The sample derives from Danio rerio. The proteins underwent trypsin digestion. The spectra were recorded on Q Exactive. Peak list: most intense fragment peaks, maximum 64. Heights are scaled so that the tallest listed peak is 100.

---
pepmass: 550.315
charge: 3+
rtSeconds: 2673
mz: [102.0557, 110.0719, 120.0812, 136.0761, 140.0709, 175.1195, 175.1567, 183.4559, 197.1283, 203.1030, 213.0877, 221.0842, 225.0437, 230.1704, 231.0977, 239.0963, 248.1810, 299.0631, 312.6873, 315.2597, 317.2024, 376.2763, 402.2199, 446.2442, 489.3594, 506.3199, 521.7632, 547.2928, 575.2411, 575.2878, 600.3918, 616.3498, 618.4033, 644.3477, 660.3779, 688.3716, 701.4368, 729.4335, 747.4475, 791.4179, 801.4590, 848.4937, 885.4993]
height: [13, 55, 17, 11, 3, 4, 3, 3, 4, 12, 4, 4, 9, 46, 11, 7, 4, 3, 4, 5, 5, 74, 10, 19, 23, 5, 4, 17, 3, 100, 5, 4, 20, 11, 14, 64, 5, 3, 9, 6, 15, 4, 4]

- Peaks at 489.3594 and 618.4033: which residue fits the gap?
  Subtraction gives 129.0439, which matches the residue mass of glutamate (E) (129.0426).

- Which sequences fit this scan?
  [TMT6plex]-SEELITEEIK[TMT6plex]
Confidence: 99%

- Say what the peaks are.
  m/z 376.2763: y1 +K[TMT6plex]
m/z 489.3594: y2 +I
m/z 618.4033: y3 +E
m/z 747.4475: y4 +E
m/z 848.4937: y5 +T
m/z 317.2024: b1 +[TMT6plex]-S
m/z 446.2442: b2 +E
m/z 575.2878: b3 +E
m/z 688.3716: b4 +L
m/z 801.4590: b5 +I
m/z 600.3918: y3-H2O
m/z 729.4335: y4-H2O
m/z 547.2928: a3
m/z 660.3779: a4
m/z 203.1030: internal TE-CO
m/z 213.0877: internal TE-H2O
m/z 231.0977: internal TE
m/z 102.0557: imm E
m/z 230.1704: whole tag